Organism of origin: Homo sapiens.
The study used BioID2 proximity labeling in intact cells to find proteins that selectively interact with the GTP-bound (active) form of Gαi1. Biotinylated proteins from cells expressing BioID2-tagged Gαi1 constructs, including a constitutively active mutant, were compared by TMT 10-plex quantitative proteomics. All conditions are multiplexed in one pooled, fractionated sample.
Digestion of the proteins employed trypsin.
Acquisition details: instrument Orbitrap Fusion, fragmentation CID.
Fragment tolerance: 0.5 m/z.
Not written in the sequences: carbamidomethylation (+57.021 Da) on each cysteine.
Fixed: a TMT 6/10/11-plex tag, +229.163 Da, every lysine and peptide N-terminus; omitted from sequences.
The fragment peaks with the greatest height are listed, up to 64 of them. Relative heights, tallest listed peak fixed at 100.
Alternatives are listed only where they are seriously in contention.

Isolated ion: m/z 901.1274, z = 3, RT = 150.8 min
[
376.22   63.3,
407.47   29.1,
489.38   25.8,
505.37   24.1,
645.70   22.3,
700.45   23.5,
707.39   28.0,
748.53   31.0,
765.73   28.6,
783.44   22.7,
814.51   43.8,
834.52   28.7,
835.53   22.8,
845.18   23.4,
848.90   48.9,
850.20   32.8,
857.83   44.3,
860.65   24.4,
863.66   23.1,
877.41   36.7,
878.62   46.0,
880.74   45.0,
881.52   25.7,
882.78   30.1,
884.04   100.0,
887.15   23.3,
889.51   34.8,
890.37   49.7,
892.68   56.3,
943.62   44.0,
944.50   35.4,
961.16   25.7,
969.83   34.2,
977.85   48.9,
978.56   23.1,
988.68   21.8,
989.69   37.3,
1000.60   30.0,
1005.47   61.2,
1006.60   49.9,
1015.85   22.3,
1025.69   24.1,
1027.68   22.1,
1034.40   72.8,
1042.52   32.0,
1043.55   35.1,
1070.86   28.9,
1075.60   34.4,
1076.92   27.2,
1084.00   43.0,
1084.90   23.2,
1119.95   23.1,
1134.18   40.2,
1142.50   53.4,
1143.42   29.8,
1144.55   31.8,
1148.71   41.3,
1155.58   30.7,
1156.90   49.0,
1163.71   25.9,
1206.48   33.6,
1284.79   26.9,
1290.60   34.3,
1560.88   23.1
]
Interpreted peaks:
748.53,y6
877.41,y7 +E
1005.47,y8 +Q
1142.50,y9 +H
645.70,y10^2 +F
814.51,b6
1042.52,b8 +EV
1155.58,b9 +I
848.90,b13^2
977.85,b15^2 +QE
1034.40,b16^2 +L
1084.00,b17^2 +V
1006.60,y8+i
1143.42,y9+i
Rank 1: DAGLLDEVIQEFHQELVETMR
Estimated confidence: very high
Mods: only the fixed ones; Theoretical neutral mass: 2700.3632 Da; Precursor mass error: -1.0 ppm; Share of listed intensity explained: 27%; Bonds covered: 10 of 20; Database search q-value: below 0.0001; Source protein: Glucocorticoid modulatory element-binding protein 2 (GMEB2, Q9UKD1); Position in protein: 242-262